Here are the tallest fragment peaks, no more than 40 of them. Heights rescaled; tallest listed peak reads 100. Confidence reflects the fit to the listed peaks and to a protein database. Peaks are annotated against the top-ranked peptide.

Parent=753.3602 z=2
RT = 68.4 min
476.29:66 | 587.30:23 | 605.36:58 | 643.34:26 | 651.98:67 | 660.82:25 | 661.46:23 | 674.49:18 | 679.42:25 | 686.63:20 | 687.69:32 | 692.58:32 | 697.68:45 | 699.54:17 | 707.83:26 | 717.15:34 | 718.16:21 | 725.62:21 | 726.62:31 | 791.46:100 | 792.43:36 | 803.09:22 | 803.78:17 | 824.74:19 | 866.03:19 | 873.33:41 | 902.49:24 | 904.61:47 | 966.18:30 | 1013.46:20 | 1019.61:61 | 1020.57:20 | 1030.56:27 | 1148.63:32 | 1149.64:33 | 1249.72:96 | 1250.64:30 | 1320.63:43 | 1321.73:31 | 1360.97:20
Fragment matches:
- 476.29: y4
- 605.36: y5 +E
- 791.46: y6 +W
- 904.61: y7 +L
- 1019.61: y8 +D
- 1148.63: y9 +E
- 1249.72: y10 +T
- 1320.63: y11 +A
- 660.82: y11^2
- 1030.56: b9
- 587.30: y5-H2O
- 1013.46: b9-NH3
- 792.43: y6+i
- 1020.57: y8+i
- 1250.64: y10+i
- 1321.73: y11+i
Top hit: NAATEDLWESLEK
Match confidence: confident
Modifications: none
Elemental formula: C65H100N16O25
Theoretical neutral mass: 1504.7046 Da
Error: +0.9 ppm
Bonds covered: 8 of 12
Neutral mass: 1504.706 Da
Residues whose order the peaks leave open: N1-A2, S10-K13

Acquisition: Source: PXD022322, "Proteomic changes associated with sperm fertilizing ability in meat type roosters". organism=Gallus gallus. The protein sample was treated with trypsin for digestion. The measurements were made on LTQ Orbitrap Velos. Fragment m/z values are accurate only to about 0.5.